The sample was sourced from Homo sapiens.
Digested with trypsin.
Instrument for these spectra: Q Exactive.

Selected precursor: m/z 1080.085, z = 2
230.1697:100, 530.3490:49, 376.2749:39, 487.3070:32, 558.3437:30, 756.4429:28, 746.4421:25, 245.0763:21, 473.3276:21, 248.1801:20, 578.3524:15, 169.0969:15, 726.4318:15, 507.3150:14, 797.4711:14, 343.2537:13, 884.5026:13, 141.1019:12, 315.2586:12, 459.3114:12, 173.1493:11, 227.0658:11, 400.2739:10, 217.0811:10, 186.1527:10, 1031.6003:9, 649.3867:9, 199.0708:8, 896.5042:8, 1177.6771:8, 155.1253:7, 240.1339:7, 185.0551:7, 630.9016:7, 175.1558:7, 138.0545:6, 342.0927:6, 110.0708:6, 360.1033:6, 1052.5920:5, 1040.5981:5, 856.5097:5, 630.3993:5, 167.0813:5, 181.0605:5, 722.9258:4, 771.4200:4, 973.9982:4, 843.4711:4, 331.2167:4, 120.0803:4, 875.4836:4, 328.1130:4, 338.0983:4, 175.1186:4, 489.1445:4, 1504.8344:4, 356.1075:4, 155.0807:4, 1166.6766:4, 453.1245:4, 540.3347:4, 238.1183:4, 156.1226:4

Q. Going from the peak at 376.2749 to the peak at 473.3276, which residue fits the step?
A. A difference of 97.0527 is observed; it matches proline (P), residue mass 97.0528.

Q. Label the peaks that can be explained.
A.
| m/z | ion |
|---|---|
| 230.1697 | tag ion |
| 530.3490 | y3 |
| 376.2749 | y1 |
| 487.3070 | b3 |
| 558.3437 | b4 |
| 756.4429 | y5 |
| 473.3276 | y2 |
| 169.0969 | internal AP |
| 726.4318 | b6 |
| 797.4711 | b7 |
| 343.2537 | b1 |
| 884.5026 | b8 |
| 141.1019 | internal AP-CO |
| 315.2586 | a1 |
| 459.3114 | a3 |
| 400.2739 | b2 |
| 896.5042 | y7-H3PO4 |
| 1177.6771 | y10-H3PO4 |
| 240.1339 | internal APA |
| 1052.5920 | b10 |
| 856.5097 | a8 |
| 155.0807 | internal GP |
| 540.3347 | b4-H2O |

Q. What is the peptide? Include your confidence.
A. (+229.16)-LGSAPAASPALAS(+79.97)PEGPK(+229.16) (high, 99%)

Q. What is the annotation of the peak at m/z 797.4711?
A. m/z 797.4711 is identified as b7, representing the first 7 residues (LGSAPAA), charge 1+.

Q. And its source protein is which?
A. Coiled-coil domain-containing protein 9B (CCDC9B, Q6ZUT6), residues 380 to 397.